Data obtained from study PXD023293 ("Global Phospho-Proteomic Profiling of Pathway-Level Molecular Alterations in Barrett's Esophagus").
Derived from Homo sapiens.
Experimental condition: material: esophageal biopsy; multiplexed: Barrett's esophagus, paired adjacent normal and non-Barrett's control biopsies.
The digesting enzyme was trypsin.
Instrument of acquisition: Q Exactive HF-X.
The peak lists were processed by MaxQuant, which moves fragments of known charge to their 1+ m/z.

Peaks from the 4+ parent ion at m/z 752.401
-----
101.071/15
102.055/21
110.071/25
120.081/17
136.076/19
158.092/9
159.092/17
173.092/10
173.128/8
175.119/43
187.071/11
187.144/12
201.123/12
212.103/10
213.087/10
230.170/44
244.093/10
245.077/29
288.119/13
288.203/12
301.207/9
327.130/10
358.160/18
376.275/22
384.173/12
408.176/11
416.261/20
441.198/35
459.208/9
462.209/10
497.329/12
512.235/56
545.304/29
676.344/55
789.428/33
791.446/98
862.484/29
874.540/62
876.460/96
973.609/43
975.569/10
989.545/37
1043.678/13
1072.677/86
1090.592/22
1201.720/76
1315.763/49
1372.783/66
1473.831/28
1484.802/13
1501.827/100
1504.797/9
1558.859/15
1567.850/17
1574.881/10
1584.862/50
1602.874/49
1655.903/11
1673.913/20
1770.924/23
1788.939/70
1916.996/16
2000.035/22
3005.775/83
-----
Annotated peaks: 175.12 -> y1 +R | 288.20 -> y2 +L | 416.26 -> y3 +Q | 545.30 -> y4 +E | 676.34 -> y5 +M | 789.43 -> y6 +L | 876.46 -> y7 +S | 989.55 -> y8 +L | 1090.59 -> y9 +T | 874.54 -> b4 | 973.61 -> b5 +V | 1072.68 -> b6 +V | 1201.72 -> b7 +E | 1315.76 -> b8 +N | 1372.78 -> b9 +G | 1501.83 -> b10 +E | 1602.87 -> b11 +T | 1673.91 -> b12 +A | 1788.94 -> b13 +D | 1917.00 -> b14 +Q | 158.09 -> y1-NH3 | 1484.80 -> b10-NH3 | 1584.86 -> b11-H2O | 1655.90 -> b12-H2O | 1770.92 -> b13-H2O | 2000.04 -> b15-H2O | 1473.83 -> a10 | 1574.88 -> a11 | 173.09 -> internal TA | 173.13 -> internal LS-CO | 187.07 -> internal GE | 201.12 -> internal LS | 244.09 -> internal EN | 288.12 -> internal GET | 101.07 -> imm. Q | 102.06 -> imm. E | 230.17 -> intact tag
Match: (tmt)-TAK(tmt)DVVENGETADQTLSLMEQLR
Confidence: almost certain
Could also be: none in contention
Modifications: a TMT 6/10/11-plex tag on the N-terminus and a TMT 6/10/11-plex tag on K3
Molecular formula: C121[13C]8H218N32[15N]2O45S
Explained intensity: 68%
Backbone bonds with an ion: 19 of 22
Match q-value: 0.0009
Measured neutral mass: 3005.575 Da
Order taken from the database: T1-D4